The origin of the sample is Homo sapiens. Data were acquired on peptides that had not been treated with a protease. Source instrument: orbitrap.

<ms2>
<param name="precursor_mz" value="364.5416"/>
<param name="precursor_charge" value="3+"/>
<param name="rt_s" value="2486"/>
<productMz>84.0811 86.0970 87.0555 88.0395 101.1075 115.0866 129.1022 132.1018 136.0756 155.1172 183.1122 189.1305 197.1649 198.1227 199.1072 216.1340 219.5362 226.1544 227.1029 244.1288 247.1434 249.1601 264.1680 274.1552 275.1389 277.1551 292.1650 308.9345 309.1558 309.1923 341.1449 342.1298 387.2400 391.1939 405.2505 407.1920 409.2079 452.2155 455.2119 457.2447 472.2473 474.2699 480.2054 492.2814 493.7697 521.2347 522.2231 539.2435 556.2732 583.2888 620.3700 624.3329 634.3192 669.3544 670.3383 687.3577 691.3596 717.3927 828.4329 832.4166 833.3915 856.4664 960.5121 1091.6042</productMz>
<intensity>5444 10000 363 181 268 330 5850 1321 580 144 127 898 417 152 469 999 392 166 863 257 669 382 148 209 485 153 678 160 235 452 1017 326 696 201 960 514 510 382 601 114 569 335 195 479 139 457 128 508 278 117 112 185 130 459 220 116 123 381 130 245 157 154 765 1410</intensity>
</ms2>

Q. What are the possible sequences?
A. KYISKPENL
Certainty: 99%

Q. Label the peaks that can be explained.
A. 86.0970 [immonium L/I], 84.0811 [immonium K-NH3], 1091.6042 [p], 132.1018 [y1], 341.1449 [internal PEN], 216.1340 [internal SK], 405.2505 [b3], 227.1029 [internal PE], 960.5121 [b8], 387.2400 [b3-H2O], 292.1650 [b2], 455.2119 [y4-NH3], 136.0756 [immonium Y], 472.2473 [y4], 275.1389 [b2-NH3], 492.2814 [b4], 199.1072 [internal PE-CO], 669.3544 [y6-H2O], 249.1601 [internal YI-CO], 87.0555 [immonium N], 474.2699 [b4-H2O], 101.1075 [a1], 670.3383 [y6-NH3], 274.1552 [b2-H2O], 226.1544 [internal KP], 277.1551 [internal YI], 198.1227 [internal SK-H2O], 264.1680 [a2], 687.3577 [y6], 620.3700 [b5]

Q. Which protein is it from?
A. Calcium-binding protein 39-like (CAB39L, Q9H9S4), residues 247 to 255 (shared; other genes: 1).

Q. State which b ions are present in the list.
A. b2, b3, b4, b5 and b8.